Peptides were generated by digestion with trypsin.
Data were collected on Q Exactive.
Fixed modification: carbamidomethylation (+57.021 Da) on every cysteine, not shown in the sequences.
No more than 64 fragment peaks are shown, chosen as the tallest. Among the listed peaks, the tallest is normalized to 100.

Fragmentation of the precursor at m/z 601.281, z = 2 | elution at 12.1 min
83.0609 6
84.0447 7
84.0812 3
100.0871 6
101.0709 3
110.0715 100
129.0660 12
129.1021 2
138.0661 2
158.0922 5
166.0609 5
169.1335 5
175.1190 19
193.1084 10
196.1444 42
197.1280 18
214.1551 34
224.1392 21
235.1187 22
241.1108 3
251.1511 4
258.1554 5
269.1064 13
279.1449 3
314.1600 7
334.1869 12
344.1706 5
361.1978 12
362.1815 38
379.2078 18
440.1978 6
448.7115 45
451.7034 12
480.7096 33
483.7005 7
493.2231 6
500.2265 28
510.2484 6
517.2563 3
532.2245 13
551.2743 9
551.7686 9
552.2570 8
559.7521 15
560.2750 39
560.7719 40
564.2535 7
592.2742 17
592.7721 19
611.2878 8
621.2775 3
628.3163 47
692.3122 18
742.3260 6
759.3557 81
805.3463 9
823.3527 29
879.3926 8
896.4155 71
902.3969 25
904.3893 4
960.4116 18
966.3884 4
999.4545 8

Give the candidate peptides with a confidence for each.
* QIHMQNQM(ox)R (0.99)

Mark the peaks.
y1: 175.12
y4: 564.25
y5: 692.31
y6: 823.35
y7: 960.41
y7++: 480.71
b3: 379.21
b4: 510.25
y1-NH3: 158.09
y2-CH4SO: 258.16
y5-CH4SO: 628.32
y6-CH4SO: 759.36
y7-CH4SO: 896.42
y7-CH4SO++: 448.71
b2-H2O: 224.14
b3-H2O: 361.20
b3-NH3: 362.18
b4-NH3: 493.22
b5-NH3: 621.28
a1: 101.07
a2: 214.16
p-H2O++: 592.27
p-NH3++: 592.77
immonium Q-NH3: 84.04
immonium H: 110.07

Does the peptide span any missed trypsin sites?
It has none.

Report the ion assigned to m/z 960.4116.
The ion y7 accounts for m/z 960.4116: the last 7 residues (HMQNQMR), charge 1+.